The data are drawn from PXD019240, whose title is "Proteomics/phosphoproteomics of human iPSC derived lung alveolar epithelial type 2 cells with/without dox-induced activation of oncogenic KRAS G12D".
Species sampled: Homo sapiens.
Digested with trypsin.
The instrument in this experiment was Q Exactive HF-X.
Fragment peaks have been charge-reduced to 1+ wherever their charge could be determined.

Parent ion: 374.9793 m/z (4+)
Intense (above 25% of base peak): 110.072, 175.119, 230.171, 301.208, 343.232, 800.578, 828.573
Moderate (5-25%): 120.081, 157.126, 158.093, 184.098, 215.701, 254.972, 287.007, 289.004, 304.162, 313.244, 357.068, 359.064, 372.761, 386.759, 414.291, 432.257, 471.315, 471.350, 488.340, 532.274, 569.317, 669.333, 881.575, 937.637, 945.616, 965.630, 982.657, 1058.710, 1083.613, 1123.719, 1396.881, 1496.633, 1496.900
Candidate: [TMT6plex]-ALGK[TMT6plex]HK[Succinyl]ER
Match confidence: 0.90
Lower-ranked matches: -
Formula: C60[13C]8H115N17[15N]2O18; Calculated mass: 1495.8877 Da; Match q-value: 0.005; Precursor neutral mass: 1495.888 Da; Order taken from the database: none
Annotated peaks: 110.07 [Imm-H], 158.09 [y1-NH3], 175.12 [y1], 230.17 [intact tag], 301.21 [b1], 304.16 [y2], 414.29 [b2], 471.32 [b3], 532.27 [y3], 669.33 [y4], 800.58 [a4], 828.57 [b4], 937.64 [a5], 965.63 [b5], 1083.61 [y6], 1496.90 [prec]